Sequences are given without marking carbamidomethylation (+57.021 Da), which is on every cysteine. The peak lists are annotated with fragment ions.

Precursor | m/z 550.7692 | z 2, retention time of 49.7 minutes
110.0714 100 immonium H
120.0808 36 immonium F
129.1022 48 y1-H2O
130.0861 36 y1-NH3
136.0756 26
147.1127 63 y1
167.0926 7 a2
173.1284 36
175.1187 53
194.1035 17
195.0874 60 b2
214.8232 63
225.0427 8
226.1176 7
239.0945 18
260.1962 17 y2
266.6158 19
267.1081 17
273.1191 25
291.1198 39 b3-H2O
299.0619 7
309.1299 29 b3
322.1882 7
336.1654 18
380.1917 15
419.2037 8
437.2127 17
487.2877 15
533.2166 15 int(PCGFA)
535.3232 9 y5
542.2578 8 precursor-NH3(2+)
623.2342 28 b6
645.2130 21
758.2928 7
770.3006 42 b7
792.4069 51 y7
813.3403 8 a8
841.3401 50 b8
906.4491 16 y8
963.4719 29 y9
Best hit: HGNPCGFAIK
Probability correct: 99%
Runners-up: none
PTMs: only the fixed ones; Theoretical neutral mass: 1099.5233 Da; Precursor error: +0.5 ppm; Matched intensity: 63%; Order taken from the database: P4-C5

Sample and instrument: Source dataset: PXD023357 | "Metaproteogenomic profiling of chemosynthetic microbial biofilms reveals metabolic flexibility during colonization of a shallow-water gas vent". Sample details: organism: microbial mat metagenome (Epsilon- and Gammaproteobacteria); material: filamentous microbial biofilm; setting: shallow-water marine gas vent, about 3 m depth; extract: total protein, Laemmli buffer and urea, in-gel trypsin digest; method: label-free nanoLC-MS/MS, C18, Q Exactive HF, data-dependent acquisition. Proteins were cut into peptides with trypsin.